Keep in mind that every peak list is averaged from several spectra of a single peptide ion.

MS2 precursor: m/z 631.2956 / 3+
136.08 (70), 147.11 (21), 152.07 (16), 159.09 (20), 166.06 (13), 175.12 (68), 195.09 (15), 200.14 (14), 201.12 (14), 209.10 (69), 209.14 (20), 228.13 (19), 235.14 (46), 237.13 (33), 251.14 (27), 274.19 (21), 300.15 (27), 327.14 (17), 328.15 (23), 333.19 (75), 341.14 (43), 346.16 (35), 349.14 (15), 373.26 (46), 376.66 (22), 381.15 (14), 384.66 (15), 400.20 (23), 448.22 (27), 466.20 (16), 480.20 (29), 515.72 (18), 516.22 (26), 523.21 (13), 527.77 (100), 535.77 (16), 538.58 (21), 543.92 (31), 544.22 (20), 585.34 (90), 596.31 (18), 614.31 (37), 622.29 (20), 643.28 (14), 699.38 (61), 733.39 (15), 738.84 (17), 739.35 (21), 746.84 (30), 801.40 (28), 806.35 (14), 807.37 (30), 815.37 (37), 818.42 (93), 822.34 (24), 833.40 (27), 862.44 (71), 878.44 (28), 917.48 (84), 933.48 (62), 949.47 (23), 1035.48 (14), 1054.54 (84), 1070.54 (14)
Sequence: YVHGGEY(ox)HAYNPDVVR
Reliability: confident
Modified residues: oxidation on Y7
Formula: C85H118N24O26
Monoisotopic mass: 1890.8649 Da
Explained intensity: 37%
Bonds covered: 11 of 15
Protein match: Glutamate synthase [NADPH] large chain (gltB, P09831)
Fragment matches: {"136.08": "Y immonium", "175.12": "y(1)", "235.14": "a(2)", "274.19": "y(2)", "373.26": "y(3)", "381.15": "int HGGE", "400.20": "b(3)", "480.20": "b(8)²⁺", "515.72": "b(9)²⁺", "535.77": "y(9)²⁺", "543.92": "y(14)³⁺", "585.34": "y(5)", "643.28": "b(6)", "699.38": "y(6)", "746.84": "y(13)²⁺", "815.37": "y(14)²⁺", "822.34": "b(7)", "862.44": "y(7)", "933.48": "y(8)", "1070.54": "y(9)"}

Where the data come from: Species of origin: Escherichia coli. How were the ions fragmented? By HCD.